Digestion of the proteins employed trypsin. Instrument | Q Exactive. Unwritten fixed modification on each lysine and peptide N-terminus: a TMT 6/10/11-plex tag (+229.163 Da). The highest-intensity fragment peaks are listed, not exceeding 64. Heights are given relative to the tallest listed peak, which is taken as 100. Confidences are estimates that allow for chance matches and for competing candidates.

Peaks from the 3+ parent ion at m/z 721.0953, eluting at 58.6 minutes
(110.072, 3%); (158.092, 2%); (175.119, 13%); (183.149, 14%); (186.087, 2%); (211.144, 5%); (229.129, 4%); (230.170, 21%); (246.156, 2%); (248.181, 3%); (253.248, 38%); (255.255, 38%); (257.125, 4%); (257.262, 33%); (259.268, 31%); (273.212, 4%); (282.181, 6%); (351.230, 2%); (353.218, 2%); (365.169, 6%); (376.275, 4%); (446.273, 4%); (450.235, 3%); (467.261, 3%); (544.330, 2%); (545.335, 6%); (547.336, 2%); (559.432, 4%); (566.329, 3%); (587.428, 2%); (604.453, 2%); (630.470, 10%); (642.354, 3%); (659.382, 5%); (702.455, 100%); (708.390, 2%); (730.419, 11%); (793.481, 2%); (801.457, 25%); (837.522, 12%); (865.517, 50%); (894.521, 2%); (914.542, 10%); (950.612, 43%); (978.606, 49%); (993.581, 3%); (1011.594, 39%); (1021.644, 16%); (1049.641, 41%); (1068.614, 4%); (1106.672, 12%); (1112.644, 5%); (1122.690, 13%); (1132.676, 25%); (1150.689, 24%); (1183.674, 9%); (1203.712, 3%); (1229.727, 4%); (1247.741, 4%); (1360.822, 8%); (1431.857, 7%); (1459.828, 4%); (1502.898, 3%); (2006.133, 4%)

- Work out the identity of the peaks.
  * 175.119 = y1+
* 246.156 = y2+
* 446.273 = y4+
* 545.335 = y5+
* 659.382 = y6+
* 730.419 = y7+
* 801.457 = y8+
* 914.542 = y9+
* 1011.594 = y10+
* 1112.644 = y11+
* 1183.674 = y12+
* 1459.828 = y14+
* 587.428 = b1+
* 702.455 = b2+
* 865.517 = b3+
* 978.606 = b4+
* 1049.641 = b5+
* 1150.689 = b6+
* 1247.741 = b7+
* 1360.822 = b8+
* 1431.857 = b9+
* 1502.898 = b10+
* 158.092 = y1-NH3+
* 229.129 = y2-NH3+
* 642.354 = y6-NH3+
* 993.581 = y10-H2O+
* 1132.676 = b6-H2O+
* 1229.727 = b7-H2O+
* 559.432 = a1+
* 837.522 = a3+
* 950.612 = a4+
* 1021.644 = a5+
* 1122.690 = a6+
* 183.149 = internal PI-CO
* 186.087 = internal AN
* 211.144 = internal PI
* 257.125 = internal AAN
* 282.181 = internal PIA
* 353.218 = internal PIAA
* 467.261 = internal PIAAN
* 566.329 = internal PIAANV
* 230.170 = tag ion

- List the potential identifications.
  KDYLATPIAANVSLAR (confident)